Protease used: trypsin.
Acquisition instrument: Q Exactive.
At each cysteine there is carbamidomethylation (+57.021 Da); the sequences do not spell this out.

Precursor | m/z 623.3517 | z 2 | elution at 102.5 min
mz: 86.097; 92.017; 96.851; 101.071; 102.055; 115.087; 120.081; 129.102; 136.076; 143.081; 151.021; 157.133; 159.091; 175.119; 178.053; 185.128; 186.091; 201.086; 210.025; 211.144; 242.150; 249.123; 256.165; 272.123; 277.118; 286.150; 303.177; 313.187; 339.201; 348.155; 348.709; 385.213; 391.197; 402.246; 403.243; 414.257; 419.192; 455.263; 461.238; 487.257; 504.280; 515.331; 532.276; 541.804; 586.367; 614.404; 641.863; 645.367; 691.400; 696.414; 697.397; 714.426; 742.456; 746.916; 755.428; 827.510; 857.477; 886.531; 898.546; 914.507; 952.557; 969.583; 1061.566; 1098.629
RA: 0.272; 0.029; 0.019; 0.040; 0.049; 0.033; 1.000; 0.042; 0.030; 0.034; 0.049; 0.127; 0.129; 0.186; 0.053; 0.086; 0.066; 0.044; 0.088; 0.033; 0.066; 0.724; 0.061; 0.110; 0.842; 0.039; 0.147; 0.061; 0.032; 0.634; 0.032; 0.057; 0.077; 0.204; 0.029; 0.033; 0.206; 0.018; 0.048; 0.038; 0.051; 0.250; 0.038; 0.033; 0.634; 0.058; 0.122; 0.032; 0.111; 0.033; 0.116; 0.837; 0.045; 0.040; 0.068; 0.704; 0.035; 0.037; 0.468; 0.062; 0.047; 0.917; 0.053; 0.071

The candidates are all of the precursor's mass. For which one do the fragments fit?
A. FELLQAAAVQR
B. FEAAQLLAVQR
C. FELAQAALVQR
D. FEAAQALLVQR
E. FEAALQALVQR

The answer is E. Matched b and y ions by option: 6 for A, 12 for B, 9 for C, 12 for D and 15 for E.

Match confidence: confident
Assigned peaks:
F immonium 120.08
y9 969.58
b2 277.12
y6 714.43
a2 249.12
y7 827.51
b3 348.16
y5 586.37
y8 898.55
L/I immonium 86.10
y4 515.33
b4 419.19
y3 402.25
y1 175.12
y2 303.18
int(AL-28) 157.13
y6-17 697.40
int(EAA) 272.12
int(AL) 185.13
a4 391.20
y10 1098.63
int(LQ) 242.15
int(ALQ) 313.19
int(AAL) 256.17
a5 504.28
E immonium 102.06
y9-17 952.56
int(EA) 201.09
Q immonium 101.07
y2-17 286.15
b5 532.28
int(AA) 143.08
int(AA-28) 115.09
y7(2+) 414.26